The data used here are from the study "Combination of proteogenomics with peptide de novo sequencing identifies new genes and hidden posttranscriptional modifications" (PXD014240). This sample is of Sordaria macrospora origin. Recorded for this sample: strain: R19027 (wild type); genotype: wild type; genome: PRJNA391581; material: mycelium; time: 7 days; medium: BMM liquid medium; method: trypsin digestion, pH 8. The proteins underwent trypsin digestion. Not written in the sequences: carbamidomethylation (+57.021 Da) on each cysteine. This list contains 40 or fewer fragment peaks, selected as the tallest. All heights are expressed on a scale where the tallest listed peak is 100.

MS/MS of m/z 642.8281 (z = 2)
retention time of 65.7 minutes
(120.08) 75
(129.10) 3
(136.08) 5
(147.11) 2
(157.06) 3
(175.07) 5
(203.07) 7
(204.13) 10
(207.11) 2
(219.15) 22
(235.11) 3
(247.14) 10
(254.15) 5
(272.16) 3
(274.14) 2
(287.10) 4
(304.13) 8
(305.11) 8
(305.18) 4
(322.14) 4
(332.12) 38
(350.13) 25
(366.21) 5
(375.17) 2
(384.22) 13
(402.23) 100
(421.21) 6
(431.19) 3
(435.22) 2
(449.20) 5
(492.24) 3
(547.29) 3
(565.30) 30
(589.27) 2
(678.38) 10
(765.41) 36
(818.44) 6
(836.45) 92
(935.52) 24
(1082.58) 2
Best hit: N[Deamidated]SFVASLYPTGK (high, 98%)
Modifications: deamidation on N1
Elemental formula: C59H89N13O19
Precursor mass error: +1.5 ppm
Explained intensity: 94%
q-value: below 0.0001
Organism: Sordaria macrospora
Neutral mass: 1283.642 Da
Residues the ladder does not order: N1-S2
Marked peaks: 402.23 is y_4; 836.45 is y_8; 120.08 is imm F; 332.12 is b_3-H2O; 765.41 is y_7; 565.30 is y_5; 350.13 is b_3; 935.52 is y_9; 219.15 is internal-FV-CO; 384.22 is y_4-H2O; 678.38 is y_6; 247.14 is internal-FV; 204.13 is y_2; 203.07 is b_2; 421.21 is a_4; 818.44 is y_8-H2O; 449.20 is b_4; 254.15 is internal-ASL-H2O; 175.07 is a_2; 136.08 is imm Y; 305.18 is y_3; 322.14 is a_3; 129.10 is y_1-H2O; 431.19 is b_4-H2O; 235.11 is internal-SF; 272.16 is internal-ASL; 547.29 is y_5-H2O; 435.22 is internal-ASLY; 207.11 is internal-SF-CO; 1082.58 is y_10; 147.11 is y_1